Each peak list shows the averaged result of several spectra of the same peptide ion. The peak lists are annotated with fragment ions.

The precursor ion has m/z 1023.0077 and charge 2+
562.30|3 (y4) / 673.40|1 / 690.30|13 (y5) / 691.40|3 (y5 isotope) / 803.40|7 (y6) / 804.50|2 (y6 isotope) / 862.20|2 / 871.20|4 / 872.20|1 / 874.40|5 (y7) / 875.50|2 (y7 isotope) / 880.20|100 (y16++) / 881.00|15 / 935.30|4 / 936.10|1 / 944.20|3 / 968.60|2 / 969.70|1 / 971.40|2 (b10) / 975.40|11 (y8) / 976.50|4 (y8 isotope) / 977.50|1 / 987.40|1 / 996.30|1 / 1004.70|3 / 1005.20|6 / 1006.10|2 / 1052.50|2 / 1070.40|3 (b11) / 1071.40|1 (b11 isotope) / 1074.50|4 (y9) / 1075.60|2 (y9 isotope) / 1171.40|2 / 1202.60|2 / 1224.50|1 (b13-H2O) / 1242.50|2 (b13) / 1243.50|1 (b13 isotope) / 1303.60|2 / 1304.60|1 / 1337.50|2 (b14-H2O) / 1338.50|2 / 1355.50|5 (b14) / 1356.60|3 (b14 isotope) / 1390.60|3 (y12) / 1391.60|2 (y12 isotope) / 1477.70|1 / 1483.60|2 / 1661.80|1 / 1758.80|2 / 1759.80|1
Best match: ASQPPSSSTQVTAIQC[+57.0215]NIR, firm, 99%
Calculated mass: 2044.0008 Da; Share of listed intensity explained: 73%; Protein: Peroxisomal trans-2-enoyl-CoA reductase (Pecr, Q9WVK3); Protein positions: 64-82; Organism: Rattus norvegicus; Order not shown by the fragments: A1-Q3, P4-S7, S8-Q10, C16-R19

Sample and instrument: The biological source of the sample is Rattus norvegicus. Fragmented by CID. Fragment m/z values are accurate only to about 0.5.